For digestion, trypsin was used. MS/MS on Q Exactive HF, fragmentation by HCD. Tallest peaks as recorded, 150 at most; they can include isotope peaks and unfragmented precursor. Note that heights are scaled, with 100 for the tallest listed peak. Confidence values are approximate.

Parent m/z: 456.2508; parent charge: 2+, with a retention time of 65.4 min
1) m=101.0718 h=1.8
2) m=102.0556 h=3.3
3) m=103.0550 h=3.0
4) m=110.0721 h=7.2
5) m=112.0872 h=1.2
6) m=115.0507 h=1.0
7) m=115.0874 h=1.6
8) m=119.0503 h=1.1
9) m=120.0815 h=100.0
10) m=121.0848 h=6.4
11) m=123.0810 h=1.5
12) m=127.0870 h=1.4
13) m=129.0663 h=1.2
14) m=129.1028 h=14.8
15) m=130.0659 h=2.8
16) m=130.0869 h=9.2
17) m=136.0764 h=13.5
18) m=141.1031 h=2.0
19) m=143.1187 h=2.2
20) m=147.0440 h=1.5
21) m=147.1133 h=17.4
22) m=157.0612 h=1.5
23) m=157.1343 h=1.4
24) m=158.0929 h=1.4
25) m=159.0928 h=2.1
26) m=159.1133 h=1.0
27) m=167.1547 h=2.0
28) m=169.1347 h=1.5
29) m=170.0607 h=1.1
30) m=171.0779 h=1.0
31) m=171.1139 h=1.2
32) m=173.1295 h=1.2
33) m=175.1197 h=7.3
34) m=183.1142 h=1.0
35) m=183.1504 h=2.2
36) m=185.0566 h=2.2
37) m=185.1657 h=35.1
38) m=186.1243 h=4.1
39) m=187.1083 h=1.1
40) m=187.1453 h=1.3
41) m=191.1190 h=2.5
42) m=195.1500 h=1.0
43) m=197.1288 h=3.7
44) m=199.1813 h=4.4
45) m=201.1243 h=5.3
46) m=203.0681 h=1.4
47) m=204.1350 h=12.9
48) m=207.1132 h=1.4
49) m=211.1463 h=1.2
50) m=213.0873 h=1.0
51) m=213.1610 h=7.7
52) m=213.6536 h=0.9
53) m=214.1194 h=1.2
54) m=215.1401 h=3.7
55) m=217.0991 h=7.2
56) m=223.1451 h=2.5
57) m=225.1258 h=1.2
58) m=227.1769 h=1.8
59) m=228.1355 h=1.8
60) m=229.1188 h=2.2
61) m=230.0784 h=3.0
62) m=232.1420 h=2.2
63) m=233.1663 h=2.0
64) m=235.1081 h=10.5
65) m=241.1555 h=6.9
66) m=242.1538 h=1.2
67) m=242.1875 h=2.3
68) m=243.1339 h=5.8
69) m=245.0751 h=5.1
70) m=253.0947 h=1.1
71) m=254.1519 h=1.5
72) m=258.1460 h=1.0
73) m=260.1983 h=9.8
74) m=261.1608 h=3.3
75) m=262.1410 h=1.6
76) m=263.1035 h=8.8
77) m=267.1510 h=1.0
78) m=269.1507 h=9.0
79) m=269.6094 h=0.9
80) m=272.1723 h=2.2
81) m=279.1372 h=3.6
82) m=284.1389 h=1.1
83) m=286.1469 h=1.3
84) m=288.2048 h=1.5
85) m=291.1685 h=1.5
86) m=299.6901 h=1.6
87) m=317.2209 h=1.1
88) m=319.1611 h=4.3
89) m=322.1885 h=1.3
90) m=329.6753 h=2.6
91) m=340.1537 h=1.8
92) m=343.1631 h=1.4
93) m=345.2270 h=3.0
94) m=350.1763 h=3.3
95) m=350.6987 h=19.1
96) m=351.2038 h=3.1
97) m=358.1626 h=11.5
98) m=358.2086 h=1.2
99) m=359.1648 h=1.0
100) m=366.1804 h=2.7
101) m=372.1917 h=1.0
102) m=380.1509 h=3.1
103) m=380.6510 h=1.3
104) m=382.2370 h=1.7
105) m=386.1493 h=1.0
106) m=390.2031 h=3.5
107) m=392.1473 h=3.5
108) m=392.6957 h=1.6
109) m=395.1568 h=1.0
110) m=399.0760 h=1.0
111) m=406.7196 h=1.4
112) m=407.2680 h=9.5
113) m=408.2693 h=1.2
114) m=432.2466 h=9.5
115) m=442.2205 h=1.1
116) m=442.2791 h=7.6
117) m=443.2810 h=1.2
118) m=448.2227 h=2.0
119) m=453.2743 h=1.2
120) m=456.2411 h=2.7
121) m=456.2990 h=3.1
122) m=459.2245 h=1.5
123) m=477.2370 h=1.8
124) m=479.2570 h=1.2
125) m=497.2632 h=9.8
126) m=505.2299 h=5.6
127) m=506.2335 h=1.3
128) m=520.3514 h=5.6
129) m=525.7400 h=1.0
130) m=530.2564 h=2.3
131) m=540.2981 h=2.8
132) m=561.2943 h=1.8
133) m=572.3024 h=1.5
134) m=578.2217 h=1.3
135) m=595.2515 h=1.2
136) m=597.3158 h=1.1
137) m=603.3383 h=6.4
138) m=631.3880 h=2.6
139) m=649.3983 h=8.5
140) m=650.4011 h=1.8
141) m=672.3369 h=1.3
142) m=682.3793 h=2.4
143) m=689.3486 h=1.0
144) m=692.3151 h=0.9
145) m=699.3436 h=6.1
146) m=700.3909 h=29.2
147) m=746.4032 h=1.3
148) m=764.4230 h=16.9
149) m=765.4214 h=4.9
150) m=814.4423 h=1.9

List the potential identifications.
{"FDEIFLK": "almost certain, 99%"}

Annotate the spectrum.
imm. F 120.0815; y(1) 147.1133; y(6) 764.4230; y(1)-H2O 129.1028; int. DEI 358.1626; a(2) 235.1081; y(2) 260.1983; y(3) 407.2680; y(1)-NH3 130.0869; b(2) 263.1035; y(5) 649.3983; imm. F M+1 121.0848; b(4) 505.2299; y(4) 520.3514; y(6) M+1 765.4214; int. EIF 390.2031; b(3) 392.1473; imm. E 102.0556; y(5)-H2O 631.3880; y(2)-H2O 242.1875; y(5) M+1 650.4011; a(4) 477.2370; int. DEI-H2O 340.1537; b(4) M+1 506.2335; y(3) M+1 408.2693; int. DEI M+1 359.1648; int. EIF-H2O 372.1917

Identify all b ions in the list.
b2, b3 and b4.

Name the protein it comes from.
Epidermal growth factor receptor substrate 15-like 1 (EPS15L1, Q9UBC2), residues 279 to 285.

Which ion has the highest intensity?
The ion observed at m/z 120.0815 is imm. F. It represents the immonium ion of phenylalanine.